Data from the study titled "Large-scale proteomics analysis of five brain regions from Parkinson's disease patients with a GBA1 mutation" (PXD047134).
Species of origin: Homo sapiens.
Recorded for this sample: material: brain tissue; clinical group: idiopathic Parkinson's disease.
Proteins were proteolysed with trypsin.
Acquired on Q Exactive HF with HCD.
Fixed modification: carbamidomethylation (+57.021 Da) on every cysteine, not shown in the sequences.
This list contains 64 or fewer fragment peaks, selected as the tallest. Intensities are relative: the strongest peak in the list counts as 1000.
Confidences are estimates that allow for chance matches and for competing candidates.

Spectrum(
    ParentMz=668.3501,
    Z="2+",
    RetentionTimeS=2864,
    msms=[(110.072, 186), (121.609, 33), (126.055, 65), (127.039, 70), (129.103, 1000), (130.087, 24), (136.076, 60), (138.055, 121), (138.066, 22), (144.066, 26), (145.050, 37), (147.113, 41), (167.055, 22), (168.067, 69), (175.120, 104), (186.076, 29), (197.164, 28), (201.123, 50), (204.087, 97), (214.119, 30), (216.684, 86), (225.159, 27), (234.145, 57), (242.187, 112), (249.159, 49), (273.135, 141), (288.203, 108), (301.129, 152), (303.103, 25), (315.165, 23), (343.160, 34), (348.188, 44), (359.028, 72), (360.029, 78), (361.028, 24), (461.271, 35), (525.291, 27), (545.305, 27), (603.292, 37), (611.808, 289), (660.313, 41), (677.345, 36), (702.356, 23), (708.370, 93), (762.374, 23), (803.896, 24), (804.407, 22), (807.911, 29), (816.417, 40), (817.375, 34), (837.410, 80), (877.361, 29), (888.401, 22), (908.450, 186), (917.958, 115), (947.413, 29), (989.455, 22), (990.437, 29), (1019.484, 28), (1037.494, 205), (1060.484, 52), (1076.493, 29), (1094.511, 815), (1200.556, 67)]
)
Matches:
#1 LKGEAEYQEIR - 99%
Molecular formula: C58H94N16O20 | Calculated monoisotopic mass: 1334.6830 Da | Explained intensity: 39% | Bonds covered: 9 of 10 | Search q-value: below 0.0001 | Protein: Nectin-1 (NECTIN1, Q15223) | Taxon: Homo sapiens | Precursor neutral mass: 1334.686 Da
Peaks accounted for:
Y immonium 136.076
y(1) 175.120
b(2)-NH3 225.159
b(2) 242.187
y(2) 288.203
int. KGE 315.165
y(4) 545.305
y(10)-NH3²⁺ 603.292
y(10)²⁺ 611.808
y(5) 708.370
y(6) 837.410
y(7) 908.450
y(8)-H2O 1019.484
y(8) 1037.494
y(9)-H2O 1076.493
y(9) 1094.511
Another precursor seems to contribute: HYSCISELNSK, charge 2, m/z 669.31; its peaks: y(1) 147.113, y(2) 234.145, b(2) 301.129, y(3) 348.188, y(4) 461.271, y(6) 677.345, b(8) 990.437, y(10) 1200.556